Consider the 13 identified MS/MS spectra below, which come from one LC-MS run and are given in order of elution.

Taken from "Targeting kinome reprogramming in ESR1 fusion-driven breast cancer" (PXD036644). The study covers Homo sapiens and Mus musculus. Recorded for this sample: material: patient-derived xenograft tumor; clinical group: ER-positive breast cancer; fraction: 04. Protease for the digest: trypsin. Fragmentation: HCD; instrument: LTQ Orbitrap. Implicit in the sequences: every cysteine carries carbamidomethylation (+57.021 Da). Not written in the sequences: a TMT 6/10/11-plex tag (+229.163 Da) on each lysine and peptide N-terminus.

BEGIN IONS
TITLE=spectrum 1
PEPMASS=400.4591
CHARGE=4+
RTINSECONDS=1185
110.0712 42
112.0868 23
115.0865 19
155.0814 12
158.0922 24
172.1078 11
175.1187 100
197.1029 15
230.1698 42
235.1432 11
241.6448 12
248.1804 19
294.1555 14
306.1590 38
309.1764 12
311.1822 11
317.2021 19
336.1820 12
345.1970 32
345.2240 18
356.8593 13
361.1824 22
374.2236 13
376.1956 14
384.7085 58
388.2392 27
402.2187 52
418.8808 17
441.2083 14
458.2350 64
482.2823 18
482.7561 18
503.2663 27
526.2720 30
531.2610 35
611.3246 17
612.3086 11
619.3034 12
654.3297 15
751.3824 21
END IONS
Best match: DGESGRPGRPGER [very strong]
Backbone bonds with an ion: 8 of 12; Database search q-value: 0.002; Measured neutral mass: 1597.807 Da
Peaks accounted for:
mz,ion
112.0868,imm R-NH3
155.0814,internal PG
158.0922,y1-NH3
175.1187,y1
230.1698,tag ion
311.1822,internal GRP
317.2021,a1
336.1820,y6^2
345.1970,b1
356.8593,y10^3
361.1824,y3
374.2236,a2
376.1956,y7-NH3^2
384.7085,y7^2
402.2187,b2
418.8808,y12^3
441.2083,y4-NH3
458.2350,y4
482.7561,y9-NH3^2
503.2663,a3
526.2720,y10-NH3^2
531.2610,b3
619.3034,y12-NH3^2
654.3297,y6-NH3
751.3824,y7-NH3

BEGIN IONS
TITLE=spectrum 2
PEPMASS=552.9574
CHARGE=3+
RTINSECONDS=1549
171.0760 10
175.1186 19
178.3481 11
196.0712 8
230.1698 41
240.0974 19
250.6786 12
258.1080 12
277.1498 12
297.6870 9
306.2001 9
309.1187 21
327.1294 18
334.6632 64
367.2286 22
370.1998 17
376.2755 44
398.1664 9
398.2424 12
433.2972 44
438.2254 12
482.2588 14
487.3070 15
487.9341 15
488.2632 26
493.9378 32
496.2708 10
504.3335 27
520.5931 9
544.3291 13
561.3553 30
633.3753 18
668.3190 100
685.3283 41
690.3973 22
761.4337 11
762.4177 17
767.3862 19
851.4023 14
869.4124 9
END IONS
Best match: HEGDVQEEQK [very strong]
Backbone bonds with an ion: 9 of 9; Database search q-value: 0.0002; Measured neutral mass: 1655.850 Da
Peaks accounted for:
mz,ion
230.1698,tag ion
277.1498,b3^2
334.6632,b4^2
367.2286,b1
376.2755,y1
487.3070,y2-NH3
496.2708,b2
504.3335,y2
633.3753,y3
668.3190,b4
762.4177,y4
767.3862,b5

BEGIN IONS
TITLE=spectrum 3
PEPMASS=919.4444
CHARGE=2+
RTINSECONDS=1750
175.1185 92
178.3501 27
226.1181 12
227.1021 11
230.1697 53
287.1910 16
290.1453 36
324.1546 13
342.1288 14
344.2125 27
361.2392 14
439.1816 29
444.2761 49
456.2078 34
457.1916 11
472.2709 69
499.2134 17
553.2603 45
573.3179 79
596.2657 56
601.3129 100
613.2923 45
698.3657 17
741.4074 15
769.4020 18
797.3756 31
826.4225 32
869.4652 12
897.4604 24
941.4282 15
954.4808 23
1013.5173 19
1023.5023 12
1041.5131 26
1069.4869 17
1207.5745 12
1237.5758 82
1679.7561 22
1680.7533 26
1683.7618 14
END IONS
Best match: GGQEPAGAGSPSPPEDR [very strong]
Backbone bonds with an ion: 13 of 16; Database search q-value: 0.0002; Measured neutral mass: 1836.874 Da
Peaks accounted for:
mz,ion
175.1185,y1
226.1181,internal PAG
227.1021,internal EP
230.1697,tag ion
287.1910,b1
290.1453,y2
324.1546,internal PPE
342.1288,internal PED
344.2125,b2
439.1816,internal PPED
444.2761,a3
472.2709,b3
499.2134,y4-NH3
573.3179,a4
596.2657,y5-NH3
601.3129,b4
613.2923,y5
698.3657,b5
741.4074,a6
769.4020,b6
797.3756,y7
826.4225,b7
869.4652,a8
897.4604,b8
941.4282,y9
954.4808,b9
1013.5173,a10
1023.5023,b10-H2O
1041.5131,b10
1069.4869,y11
1237.5758,y13

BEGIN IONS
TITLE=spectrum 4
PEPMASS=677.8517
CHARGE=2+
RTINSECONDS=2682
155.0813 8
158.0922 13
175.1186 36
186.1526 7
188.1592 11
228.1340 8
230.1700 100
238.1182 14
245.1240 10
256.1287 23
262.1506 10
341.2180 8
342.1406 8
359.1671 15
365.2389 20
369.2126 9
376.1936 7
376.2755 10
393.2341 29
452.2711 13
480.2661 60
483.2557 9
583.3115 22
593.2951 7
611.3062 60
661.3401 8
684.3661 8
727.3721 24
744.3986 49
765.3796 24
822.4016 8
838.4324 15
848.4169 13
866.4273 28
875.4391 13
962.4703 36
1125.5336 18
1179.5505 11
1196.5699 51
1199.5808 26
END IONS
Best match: YSMPGTLNSR [very strong]
Backbone bonds with an ion: 8 of 9; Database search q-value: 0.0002; Measured neutral mass: 1353.689 Da
Peaks accounted for:
mz,ion
155.0813,internal PG
158.0922,y1-NH3
175.1186,y1
228.1340,internal LN
230.1700,tag ion
238.1182,internal PGT-H2O
245.1240,y2-NH3
256.1287,internal PGT
262.1506,y2
359.1671,y3-NH3
365.2389,a1
369.2126,internal PGTL
376.1936,y3
393.2341,b1
452.2711,a2
480.2661,b2
483.2557,internal PGTLN
583.3115,a3
593.2951,b3-H2O
611.3062,b3
727.3721,y7-NH3
744.3986,y7
765.3796,b5
838.4324,a6
848.4169,b6-H2O
866.4273,b6
875.4391,y8
962.4703,y9

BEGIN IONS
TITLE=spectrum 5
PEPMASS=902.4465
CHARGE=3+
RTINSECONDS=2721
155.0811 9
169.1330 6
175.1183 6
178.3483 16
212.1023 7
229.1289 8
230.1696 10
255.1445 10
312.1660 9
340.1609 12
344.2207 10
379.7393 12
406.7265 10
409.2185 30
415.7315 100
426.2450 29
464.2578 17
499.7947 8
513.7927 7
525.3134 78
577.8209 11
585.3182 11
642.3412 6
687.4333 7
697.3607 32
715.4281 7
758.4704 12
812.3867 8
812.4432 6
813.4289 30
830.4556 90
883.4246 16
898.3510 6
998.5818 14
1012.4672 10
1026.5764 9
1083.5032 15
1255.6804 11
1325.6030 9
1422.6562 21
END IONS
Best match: RESLDPVQEPGGQAEADGDVPGPR [very strong]
Backbone bonds with an ion: 15 of 23; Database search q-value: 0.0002; Measured neutral mass: 2704.318 Da
Peaks accounted for:
mz,ion
155.0811,internal PG
175.1183,y1
212.1023,internal PGG
230.1696,tag ion
255.1445,y2-NH3
312.1660,y3-NH3
340.1609,internal PGGQ
406.7265,b5-H2O^2
409.2185,y4-NH3
415.7315,b5^2
426.2450,y4
464.2578,b6^2
513.7927,b7^2
525.3134,y5
577.8209,b8^2
585.3182,b3-NH3
642.3412,b9^2
687.4333,a4
697.3607,y7
715.4281,b4
812.3867,y8
812.4432,b5-H2O
813.4289,b5-NH3
830.4556,b5
883.4246,y9
998.5818,a7
1012.4672,y10
1026.5764,b7
1083.5032,y11
1325.6030,y14
1422.6562,y15

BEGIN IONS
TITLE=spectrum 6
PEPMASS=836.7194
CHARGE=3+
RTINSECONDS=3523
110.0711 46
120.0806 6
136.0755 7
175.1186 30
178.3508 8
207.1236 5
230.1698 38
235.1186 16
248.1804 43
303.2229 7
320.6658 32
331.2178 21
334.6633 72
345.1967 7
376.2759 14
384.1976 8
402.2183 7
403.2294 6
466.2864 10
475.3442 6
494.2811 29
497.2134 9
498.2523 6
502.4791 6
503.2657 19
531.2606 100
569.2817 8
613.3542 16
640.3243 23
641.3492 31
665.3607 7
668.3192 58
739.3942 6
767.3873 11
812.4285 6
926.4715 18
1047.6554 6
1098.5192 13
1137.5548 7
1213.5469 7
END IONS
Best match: DGEHVIDQGDDGDNFYVIDR [very strong]
Backbone bonds with an ion: 13 of 19; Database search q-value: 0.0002; Measured neutral mass: 2507.136 Da
Peaks accounted for:
mz,ion
110.0711,imm H
120.0806,imm F
136.0755,imm Y
175.1186,y1
230.1698,tag ion
334.6633,b4^2
345.1967,b1
384.1976,b5^2
402.2183,b2
403.2294,y3
498.2523,b7^2
503.2657,a3
531.2606,b3
640.3243,a4
665.3607,y5
668.3192,b4
739.3942,a5
767.3873,b5
812.4285,y6
926.4715,y7
1098.5192,y9
1213.5469,y10

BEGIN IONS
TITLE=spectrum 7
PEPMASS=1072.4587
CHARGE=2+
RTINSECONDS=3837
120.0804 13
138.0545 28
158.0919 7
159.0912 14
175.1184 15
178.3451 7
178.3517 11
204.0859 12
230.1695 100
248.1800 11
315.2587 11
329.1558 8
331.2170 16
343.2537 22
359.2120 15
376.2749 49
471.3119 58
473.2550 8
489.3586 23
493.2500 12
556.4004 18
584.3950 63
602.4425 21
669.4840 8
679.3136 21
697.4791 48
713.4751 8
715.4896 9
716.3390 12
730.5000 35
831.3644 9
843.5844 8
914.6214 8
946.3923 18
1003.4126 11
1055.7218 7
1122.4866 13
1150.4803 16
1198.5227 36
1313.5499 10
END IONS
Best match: ENQDDDGFWEGEFNGR [very strong]
Backbone bonds with an ion: 10 of 15; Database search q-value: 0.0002; Measured neutral mass: 2142.903 Da
Peaks accounted for:
mz,ion
120.0804,imm F
158.0919,y1-NH3
159.0912,imm W
175.1184,y1
230.1695,tag ion
329.1558,y3-NH3
331.2170,a1
359.2120,b1
473.2550,b2
493.2500,y4
679.3136,y6
716.3390,b4
831.3644,b5
946.3923,b6
1003.4126,b7
1122.4866,a8
1150.4803,b8
1198.5227,y10
1313.5499,y11

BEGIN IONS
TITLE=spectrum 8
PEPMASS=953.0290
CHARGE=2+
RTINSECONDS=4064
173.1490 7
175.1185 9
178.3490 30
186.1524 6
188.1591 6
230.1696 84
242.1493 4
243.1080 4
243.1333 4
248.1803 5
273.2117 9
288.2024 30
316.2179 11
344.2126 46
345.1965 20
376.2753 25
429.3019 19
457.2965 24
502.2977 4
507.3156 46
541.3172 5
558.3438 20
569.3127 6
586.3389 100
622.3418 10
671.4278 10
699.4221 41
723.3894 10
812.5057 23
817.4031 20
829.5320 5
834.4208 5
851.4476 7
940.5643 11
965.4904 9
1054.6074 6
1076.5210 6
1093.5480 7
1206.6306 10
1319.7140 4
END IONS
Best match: NLEILQNQTDMK [very strong]
Backbone bonds with an ion: 11 of 11; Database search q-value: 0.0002; Measured neutral mass: 1904.043 Da
Peaks accounted for:
mz,ion
230.1696,tag ion
242.1493,internal LQ
243.1080,internal QN
243.1333,internal LE
316.2179,a1
344.2126,b1
376.2753,y1
429.3019,a2
457.2965,b2
507.3156,y2
558.3438,a3
569.3127,b3-NH3
586.3389,b3
622.3418,y3
671.4278,a4
699.4221,b4
723.3894,y4
812.5057,b5
834.4208,y5-NH3
851.4476,y5
940.5643,b6
965.4904,y6
1054.6074,b7
1076.5210,y7-NH3
1093.5480,y7
1206.6306,y8
1319.7140,y9

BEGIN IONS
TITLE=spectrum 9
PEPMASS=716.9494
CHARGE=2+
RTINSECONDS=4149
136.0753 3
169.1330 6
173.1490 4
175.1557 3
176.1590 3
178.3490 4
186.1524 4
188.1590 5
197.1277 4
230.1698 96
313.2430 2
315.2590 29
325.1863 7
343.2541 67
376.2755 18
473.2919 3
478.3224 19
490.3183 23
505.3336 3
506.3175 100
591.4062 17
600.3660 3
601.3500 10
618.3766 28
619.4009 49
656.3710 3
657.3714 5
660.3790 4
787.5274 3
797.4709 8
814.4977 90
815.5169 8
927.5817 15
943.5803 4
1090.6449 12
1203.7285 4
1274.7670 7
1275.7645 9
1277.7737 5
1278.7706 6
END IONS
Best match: LYLPVQNK [very strong]
Backbone bonds with an ion: 6 of 7; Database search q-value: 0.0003; Measured neutral mass: 1431.884 Da
Peaks accounted for:
mz,ion
136.0753,imm Y
169.1330,internal PV-CO
197.1277,internal PV
230.1698,tag ion
315.2590,a1
325.1863,internal PVQ
343.2541,b1
376.2755,y1
473.2919,y2-NH3
478.3224,a2
490.3183,y2
506.3175,b2
591.4062,a3
600.3660,y3-H2O
601.3500,y3-NH3
618.3766,y3
619.4009,b3
787.5274,a5
797.4709,y5-NH3
814.4977,y5
815.5169,b5
927.5817,y6
943.5803,b6
1090.6449,y7

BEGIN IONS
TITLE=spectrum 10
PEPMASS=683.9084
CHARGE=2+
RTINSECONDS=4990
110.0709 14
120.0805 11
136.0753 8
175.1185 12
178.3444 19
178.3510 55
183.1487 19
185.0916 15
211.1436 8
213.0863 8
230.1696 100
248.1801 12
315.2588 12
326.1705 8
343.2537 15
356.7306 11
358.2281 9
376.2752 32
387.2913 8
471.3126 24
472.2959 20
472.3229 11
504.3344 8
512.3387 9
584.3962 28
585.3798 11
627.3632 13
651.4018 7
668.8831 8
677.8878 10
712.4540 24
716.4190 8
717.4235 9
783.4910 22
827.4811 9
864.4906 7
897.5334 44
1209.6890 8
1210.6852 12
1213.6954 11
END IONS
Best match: LELMFQK [very strong]
Backbone bonds with an ion: 6 of 6; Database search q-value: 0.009; Measured neutral mass: 1365.802 Da
Peaks accounted for:
mz,ion
120.0805,imm F
230.1696,tag ion
315.2588,a1
343.2537,b1
376.2752,y1
472.2959,b2
504.3344,y2
585.3798,b3
651.4018,y3
716.4190,b4

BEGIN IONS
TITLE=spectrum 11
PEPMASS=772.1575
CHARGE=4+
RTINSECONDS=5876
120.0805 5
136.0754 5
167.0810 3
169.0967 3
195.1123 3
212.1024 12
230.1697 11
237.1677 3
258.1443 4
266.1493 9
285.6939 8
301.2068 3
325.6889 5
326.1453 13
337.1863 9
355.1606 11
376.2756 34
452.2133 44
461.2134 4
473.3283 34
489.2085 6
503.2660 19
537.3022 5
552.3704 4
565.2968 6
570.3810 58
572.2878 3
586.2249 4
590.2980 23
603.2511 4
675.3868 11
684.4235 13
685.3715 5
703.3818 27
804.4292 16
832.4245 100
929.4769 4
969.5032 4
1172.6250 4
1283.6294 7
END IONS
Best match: ASDSLEPPAADLFTGVLPNNYNPPK [very strong]
Backbone bonds with an ion: 12 of 24; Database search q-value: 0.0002; Measured neutral mass: 3084.601 Da
Peaks accounted for:
mz,ion
120.0805,imm F
136.0754,imm Y
169.0967,internal PA
195.1123,internal PP
212.1024,internal PN
230.1697,tag ion
237.1677,y2^2
258.1443,internal TGV
266.1493,internal PPA
285.6939,y3^2
301.2068,b1
326.1453,internal PNN
337.1863,internal PPAA
355.1606,internal PAAD
376.2756,y1
452.2133,internal PPAAD
473.3283,y2
489.2085,internal PNNY
503.2660,b3
552.3704,y3-H2O
565.2968,internal PPAADL
570.3810,y3
572.2878,b4-H2O
590.2980,b4
603.2511,internal PNNYN
675.3868,a5
684.4235,y4
685.3715,b5-H2O
703.3818,b5
804.4292,a6
832.4245,b6
929.4769,b7
1172.6250,y8
1283.6294,b11

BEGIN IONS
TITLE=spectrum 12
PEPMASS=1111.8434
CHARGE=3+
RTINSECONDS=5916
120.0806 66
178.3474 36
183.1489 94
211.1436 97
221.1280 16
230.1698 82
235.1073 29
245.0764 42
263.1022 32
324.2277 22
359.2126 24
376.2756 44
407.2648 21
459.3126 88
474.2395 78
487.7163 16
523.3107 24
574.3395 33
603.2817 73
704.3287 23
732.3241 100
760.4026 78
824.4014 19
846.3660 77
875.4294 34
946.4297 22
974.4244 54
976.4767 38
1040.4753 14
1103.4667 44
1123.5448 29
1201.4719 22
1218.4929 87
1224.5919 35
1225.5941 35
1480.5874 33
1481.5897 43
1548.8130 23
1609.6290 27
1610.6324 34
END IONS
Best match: EDEENQEDFDELPLLTFTDGEDM[Oxidation]K [very strong]
Backbone bonds with an ion: 14 of 23; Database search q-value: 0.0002; Measured neutral mass: 3332.508 Da
Peaks accounted for:
mz,ion
120.0806,imm F
183.1489,internal LP-CO
211.1436,internal LP
230.1698,tag ion
235.1073,internal DF-CO
245.0764,internal DE
263.1022,internal DF
324.2277,internal LPL
359.2126,b1
376.2756,y1
459.3126,y2-CH4SO
474.2395,b2
523.3107,y2
574.3395,y3-CH4SO
603.2817,b3
704.3287,a4
732.3241,b4
760.4026,y5-CH4SO
824.4014,y5
846.3660,b5
875.4294,y6-CH4SO
946.4297,a6
974.4244,b6
976.4767,y15-NH3^2
1040.4753,y7
1103.4667,b7
1123.5448,y8-CH4SO
1201.4719,b8-NH3
1218.4929,b8
1224.5919,y9-CH4SO
1225.5941,y9-CH4SO 13C
1480.5874,b10
1481.5897,b10 13C
1609.6290,b11
1610.6324,b11 13C

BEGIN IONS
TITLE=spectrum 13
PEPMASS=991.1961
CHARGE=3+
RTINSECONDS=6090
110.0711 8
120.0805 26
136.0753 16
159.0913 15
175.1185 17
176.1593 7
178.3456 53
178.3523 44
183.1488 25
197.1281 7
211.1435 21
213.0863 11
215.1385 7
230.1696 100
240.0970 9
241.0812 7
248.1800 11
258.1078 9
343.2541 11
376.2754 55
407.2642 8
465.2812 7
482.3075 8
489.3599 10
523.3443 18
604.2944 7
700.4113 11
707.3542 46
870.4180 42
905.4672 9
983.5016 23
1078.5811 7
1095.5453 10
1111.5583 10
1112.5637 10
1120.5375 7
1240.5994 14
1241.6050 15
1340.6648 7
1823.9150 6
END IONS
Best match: TNFDYLQEVPILTLDVNEDFK [strong]
Backbone bonds with an ion: 8 of 20; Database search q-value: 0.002; Measured neutral mass: 2970.566 Da
Peaks accounted for:
mz,ion
120.0805,imm F
136.0753,imm Y
230.1696,tag ion
376.2754,y1
523.3443,y2
707.3542,b4
870.4180,b5
983.5016,b6
1095.5453,y7
1111.5583,b7
1112.5637,b7 13C
1240.5994,b8
1241.6050,b8 13C